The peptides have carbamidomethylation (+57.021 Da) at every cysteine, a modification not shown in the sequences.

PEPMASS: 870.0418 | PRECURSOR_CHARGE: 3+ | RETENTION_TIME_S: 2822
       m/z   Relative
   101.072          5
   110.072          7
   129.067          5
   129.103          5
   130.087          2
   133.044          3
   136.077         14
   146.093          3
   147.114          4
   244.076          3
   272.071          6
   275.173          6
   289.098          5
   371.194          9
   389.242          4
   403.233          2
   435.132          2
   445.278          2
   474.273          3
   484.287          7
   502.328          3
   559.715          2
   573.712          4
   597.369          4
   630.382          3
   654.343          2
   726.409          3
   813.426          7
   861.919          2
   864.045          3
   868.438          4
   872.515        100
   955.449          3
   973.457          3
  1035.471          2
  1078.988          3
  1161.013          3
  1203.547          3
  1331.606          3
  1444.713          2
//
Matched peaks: 101.072 [a1], 110.072 [H immonium], 129.103 [y1-H2O], 130.087 [y1-NH3], 133.044 [C(cam) immonium], 136.077 [Y immonium], 147.114 [y1], 272.071 [b2-NH3], 275.173 [y3], 289.098 [b2], 403.233 [y4], 435.132 [b3-NH3], 474.273 [y5], 573.712 [b10-H2O++], 813.426 [y8], 864.045 [parent-H2O+++], 955.449 [y18++], 973.457 [y9], 1035.471 [y19++], 1078.988 [y20++], 1203.547 [y11], 1331.606 [y12]
Candidates:
1) QCYSCGDVGHIQTECPNQAQGAK 99%
Modified residues: only the fixed ones
Mass error: +5.2 ppm
Share of listed intensity explained: 37%
Order not shown by the fragments: Q1-C2, G6-I11, T13-E14, P16-Q18, G21-A22

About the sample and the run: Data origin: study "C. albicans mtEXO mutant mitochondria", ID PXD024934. Taxonomy: Candida albicans. Experimental condition: material: isolated mitochondria; extract: FASP trypsin digest. Digestion: trypsin. These are HCD spectra acquired on LTQ Orbitrap Elite.